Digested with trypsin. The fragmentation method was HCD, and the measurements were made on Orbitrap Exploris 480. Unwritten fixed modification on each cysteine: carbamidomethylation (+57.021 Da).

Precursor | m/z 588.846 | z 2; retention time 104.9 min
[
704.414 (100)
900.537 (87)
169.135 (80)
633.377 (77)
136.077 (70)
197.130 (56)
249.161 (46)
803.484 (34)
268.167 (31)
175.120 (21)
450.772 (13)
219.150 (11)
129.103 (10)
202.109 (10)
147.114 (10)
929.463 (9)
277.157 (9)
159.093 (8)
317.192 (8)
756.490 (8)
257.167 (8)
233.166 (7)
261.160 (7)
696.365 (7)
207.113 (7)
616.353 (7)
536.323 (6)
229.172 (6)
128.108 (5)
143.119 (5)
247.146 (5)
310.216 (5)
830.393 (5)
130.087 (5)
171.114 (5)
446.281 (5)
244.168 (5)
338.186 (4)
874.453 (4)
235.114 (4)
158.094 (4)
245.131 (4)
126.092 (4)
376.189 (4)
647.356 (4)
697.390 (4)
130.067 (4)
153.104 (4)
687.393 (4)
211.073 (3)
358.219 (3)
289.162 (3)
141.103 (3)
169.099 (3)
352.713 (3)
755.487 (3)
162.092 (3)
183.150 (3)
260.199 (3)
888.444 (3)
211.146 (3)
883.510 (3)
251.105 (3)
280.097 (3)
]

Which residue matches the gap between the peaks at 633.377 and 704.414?
Subtraction gives 71.037, which matches the residue mass of alanine (A) (71.037).

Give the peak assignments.
mz,ion
175.12,y1
536.32,y4
633.38,y5
317.19,y5²⁺
704.41,y6
352.71,y6²⁺
803.48,y7
900.54,y8
450.77,y8²⁺
277.16,b2
158.09,y1-NH3
616.35,y5-NH3
687.39,y6-NH3
883.51,b8-H2O
249.16,a2
141.10,internal-AP-CO
143.12,internal-VA-CO
169.10,internal-AP
169.14,internal-PV-CO
171.11,internal-VA
197.13,internal-PV
233.17,internal-FL-CO
245.13,internal-PF
261.16,internal-FL
268.17,internal-PVA
136.08,imm. Y

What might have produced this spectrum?
LYPVAPFLTR 99%

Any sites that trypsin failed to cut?
Missed sites: 0.

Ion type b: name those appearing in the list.
b2.